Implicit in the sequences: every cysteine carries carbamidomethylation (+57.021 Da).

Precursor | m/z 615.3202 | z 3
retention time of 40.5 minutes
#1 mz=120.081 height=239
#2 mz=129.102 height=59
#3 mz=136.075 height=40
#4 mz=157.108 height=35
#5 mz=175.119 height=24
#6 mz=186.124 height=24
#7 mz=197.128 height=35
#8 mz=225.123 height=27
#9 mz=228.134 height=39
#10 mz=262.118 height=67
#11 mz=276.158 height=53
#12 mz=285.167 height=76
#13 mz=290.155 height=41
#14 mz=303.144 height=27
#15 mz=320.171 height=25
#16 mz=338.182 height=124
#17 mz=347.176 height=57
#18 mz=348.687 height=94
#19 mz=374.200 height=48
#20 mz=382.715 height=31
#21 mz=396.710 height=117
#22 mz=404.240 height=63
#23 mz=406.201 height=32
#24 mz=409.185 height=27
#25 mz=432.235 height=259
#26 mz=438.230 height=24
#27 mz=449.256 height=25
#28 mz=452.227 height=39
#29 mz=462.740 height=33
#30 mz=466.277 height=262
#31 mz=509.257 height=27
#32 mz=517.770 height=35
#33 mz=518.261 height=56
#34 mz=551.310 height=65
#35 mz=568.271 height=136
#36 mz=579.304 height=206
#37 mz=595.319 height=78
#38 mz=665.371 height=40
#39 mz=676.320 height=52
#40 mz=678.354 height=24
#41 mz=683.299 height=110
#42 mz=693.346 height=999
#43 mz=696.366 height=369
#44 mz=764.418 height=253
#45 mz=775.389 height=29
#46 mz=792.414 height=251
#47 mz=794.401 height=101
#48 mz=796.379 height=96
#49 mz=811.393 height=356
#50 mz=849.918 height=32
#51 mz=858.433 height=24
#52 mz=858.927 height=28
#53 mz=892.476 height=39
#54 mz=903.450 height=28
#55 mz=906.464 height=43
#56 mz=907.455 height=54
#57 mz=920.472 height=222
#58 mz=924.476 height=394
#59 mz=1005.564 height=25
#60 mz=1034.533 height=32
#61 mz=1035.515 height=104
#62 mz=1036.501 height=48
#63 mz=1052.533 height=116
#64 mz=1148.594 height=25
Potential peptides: {"RQFFNVQLDTEYRK": 0.99}
Mods: none
Chemical formula: C83H126N24O24
Theoretical neutral mass: 1842.9377 Da
Share of listed intensity explained: 82%
Protein match: StAR-related lipid transfer protein 7, mitochondrial (STARD7, Q9NQZ5)
Observed mass: 1842.939 Da
Stretches of unproven order: R1-Q2, Y12-K14
Interpreted peaks:
466.277: y3
595.319: y4
696.366: y5
348.687: y5²⁺
811.393: y6
406.201: y6²⁺
924.476: y7
462.740: y7²⁺
1052.533: y8
285.167: b2
432.235: b3
579.304: b4
290.155: b4²⁺
693.346: b5
347.176: b5²⁺
792.414: b6
396.710: b6²⁺
920.472: b7
129.102: y1-H2O
678.354: y5-H2O
906.464: y7-H2O
907.455: y7-NH3
1034.533: y8-H2O
1035.515: y8-NH3
517.770: y8-H2O²⁺
518.261: y8-NH3²⁺
676.320: b5-NH3
775.389: b6-NH3
903.450: b7-NH3
452.227: b7-NH3²⁺
404.240: a3
551.310: a4
764.418: a6
892.476: a7
228.134: int(VQ)
262.118: int(FN)
320.171: int(YR)
409.185: int(FFN)
120.081: imm(F)
136.075: imm(Y)

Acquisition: Taxonomy: Homo sapiens. Frag. method: HCD.